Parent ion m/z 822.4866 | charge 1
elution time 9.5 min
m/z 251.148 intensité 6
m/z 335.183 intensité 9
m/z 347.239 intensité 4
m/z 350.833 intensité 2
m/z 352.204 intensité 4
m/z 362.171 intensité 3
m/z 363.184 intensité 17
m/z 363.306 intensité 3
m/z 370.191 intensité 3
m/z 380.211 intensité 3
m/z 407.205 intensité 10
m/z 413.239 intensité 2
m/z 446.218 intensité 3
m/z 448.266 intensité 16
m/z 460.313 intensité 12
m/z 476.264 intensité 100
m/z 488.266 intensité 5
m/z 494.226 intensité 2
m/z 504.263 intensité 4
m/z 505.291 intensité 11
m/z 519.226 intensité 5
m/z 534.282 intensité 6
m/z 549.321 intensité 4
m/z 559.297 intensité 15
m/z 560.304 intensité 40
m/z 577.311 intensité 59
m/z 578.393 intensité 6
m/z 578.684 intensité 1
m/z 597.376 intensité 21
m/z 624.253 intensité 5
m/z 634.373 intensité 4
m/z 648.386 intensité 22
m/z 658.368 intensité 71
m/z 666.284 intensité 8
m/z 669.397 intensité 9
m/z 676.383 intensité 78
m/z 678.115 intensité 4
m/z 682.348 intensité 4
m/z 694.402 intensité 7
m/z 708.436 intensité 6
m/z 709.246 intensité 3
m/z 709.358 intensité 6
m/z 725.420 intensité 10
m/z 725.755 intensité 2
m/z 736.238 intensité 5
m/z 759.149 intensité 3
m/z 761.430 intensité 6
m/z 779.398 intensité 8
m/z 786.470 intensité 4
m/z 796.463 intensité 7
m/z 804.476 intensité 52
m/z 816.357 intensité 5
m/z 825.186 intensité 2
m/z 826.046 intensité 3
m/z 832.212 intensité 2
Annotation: 347.239: y3; 460.313: y4; 597.376: y5; 725.420: y7; 363.184: b4; 476.264: b5; 577.311: b6; 676.383: b7; 559.297: b6-H2O; 658.368: b7-H2O; 335.183: a4; 448.266: a5; 549.321: a6; 648.386: a7; 804.476: precursor-H2O; 251.148: int HL; 352.204: int HLT
Matches:
1) PGAHLTVK - almost certain, 99%
Chemical formula: C37H63N11O10
Bonds covered: 6 of 7
Neutral mass: 821.479 Da

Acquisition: The analysed material came from Homo sapiens. Islets lysed by bead beating in IGEPAL buffer; HLA-I complexes immunoprecipitated with W6/32 beads, peptides acid-eluted, 5 kDa filtered, C18 cleaned; nanoElute Aurora C18 60 min gradient on timsTOF SCP, DDA-PASEF. Conditions of this sample: material: pancreatic islets; clinical group: non-diabetic donor; treatment: none (untreated); extract: HLA class I-bound peptides (W6/32 immunoprecipitation). Sample preparation did not include digestion with a protease. Instrument | timsTOF SCP.